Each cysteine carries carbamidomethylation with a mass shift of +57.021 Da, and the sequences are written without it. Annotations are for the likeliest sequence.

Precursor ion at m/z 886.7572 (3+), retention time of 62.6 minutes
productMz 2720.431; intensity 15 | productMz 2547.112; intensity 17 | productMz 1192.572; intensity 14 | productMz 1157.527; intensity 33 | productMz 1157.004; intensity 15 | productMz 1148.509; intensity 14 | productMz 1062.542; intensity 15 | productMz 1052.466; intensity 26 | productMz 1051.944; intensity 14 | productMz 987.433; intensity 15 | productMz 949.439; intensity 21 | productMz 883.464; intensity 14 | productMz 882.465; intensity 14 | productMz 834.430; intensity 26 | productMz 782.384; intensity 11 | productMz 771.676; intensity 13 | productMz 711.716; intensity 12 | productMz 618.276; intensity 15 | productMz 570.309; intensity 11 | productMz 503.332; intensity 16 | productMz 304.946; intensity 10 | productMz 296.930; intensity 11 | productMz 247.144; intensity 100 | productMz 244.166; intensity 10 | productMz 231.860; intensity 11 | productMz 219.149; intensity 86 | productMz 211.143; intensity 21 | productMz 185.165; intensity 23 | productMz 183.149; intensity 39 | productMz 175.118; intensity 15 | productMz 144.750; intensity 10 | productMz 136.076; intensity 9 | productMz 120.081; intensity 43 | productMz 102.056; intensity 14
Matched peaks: 175.118 = y1 +R, 503.332 = y4 +SKL, 834.430 = y7 +SED, 1062.542 = y9 +LD, 987.433 = y16 2+, 1051.944 = y17 2+ +E, 247.144 = b2 +VF, 1148.509 = y19-NH3 2+, 219.149 = a2, 183.149 = internal PI-CO, 211.143 = internal PI, 618.276 = internal PIEDY, 102.056 = immonium E, 120.081 = immonium F, 136.076 = immonium Y
Matches:
  VFVPIEDYFNNEELDSEDSKLR (90%)
Mods: none | Elemental formula: C118H176N28O42 | Mass error: +0.0 ppm | Bond coverage: 7 of 21 | Precursor neutral mass: 2657.250 Da | Order not fixed by the main ion series: V1-F2, V3-I5, D7-E13, L14-D15, S16-D18, S19-L21

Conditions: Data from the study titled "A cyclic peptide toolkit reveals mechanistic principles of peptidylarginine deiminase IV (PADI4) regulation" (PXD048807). Material from Mus musculus was analysed. The sample: strain: E14 mouse embryonic stem cells; material: cell lysate; genotype: stable expression of human PADI4; extract: cyclic peptide pull-down. Protease: trypsin. MS instrument: Q Exactive | fragmentation: HCD.